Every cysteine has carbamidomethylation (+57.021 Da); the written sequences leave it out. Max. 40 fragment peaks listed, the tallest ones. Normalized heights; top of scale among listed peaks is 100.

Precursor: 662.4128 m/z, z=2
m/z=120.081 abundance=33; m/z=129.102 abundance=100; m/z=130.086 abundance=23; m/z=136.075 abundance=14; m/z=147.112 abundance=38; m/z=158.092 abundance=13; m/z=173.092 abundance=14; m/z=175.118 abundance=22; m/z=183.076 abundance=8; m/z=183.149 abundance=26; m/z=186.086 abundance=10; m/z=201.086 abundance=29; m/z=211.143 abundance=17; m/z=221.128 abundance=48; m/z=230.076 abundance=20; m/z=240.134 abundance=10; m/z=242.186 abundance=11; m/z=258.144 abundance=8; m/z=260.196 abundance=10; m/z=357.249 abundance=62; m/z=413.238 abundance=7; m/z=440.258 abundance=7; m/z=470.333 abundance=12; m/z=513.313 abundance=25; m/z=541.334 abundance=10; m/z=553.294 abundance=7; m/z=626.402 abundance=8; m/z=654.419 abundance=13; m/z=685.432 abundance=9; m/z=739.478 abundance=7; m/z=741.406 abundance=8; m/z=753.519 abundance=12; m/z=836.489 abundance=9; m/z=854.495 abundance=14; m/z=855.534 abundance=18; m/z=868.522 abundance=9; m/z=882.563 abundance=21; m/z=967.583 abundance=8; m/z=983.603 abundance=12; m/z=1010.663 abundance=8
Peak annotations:
* 147.112 = y1
* 260.196 = y2
* 357.249 = y3
* 470.333 = y4
* 753.519 = y7
* 882.563 = y8
* 1010.663 = y9
* 201.086 = b2
* 741.406 = b7
* 854.495 = b8
* 967.583 = b9
* 129.102 = y1-H2O
* 130.086 = y1-NH3
* 242.186 = y2-H2O
* 183.076 = b2-H2O
* 553.294 = b5-H2O
* 836.489 = b8-H2O
* 173.092 = a2
* 413.238 = int(EAVI)
What it could be:
1. EALKEAVILPIK 99%
Modifications: none
Chemical formula: C62H110N14O17
Monoisotopic mass: 1322.8173 Da
Share of listed intensity explained: 54%
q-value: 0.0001
Observed mass: 1322.811 Da
Order not shown by the fragments: E1-A2, A6-V7

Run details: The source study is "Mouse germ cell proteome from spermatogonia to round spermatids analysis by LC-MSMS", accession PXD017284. Taxon: Mus musculus. The proteins were cleaved with trypsin. Recorded with HCD fragmentation (instrument: Q Exactive HF).